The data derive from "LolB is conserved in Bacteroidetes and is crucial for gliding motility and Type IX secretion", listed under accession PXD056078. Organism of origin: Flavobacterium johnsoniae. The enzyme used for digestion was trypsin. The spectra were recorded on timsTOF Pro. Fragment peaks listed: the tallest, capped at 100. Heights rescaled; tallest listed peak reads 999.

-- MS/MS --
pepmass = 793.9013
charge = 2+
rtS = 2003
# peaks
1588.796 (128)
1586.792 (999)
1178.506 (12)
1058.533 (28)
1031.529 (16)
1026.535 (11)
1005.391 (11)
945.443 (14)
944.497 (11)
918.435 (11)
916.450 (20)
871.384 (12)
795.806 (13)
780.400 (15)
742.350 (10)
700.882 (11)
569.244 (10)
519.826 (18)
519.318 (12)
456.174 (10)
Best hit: GETVQRPPVWMMR, weak, 60%
Measured neutral mass: 1585.788 Da
Explained peaks: y11²⁺ (700.882), y7 (916.450), prec (1586.792)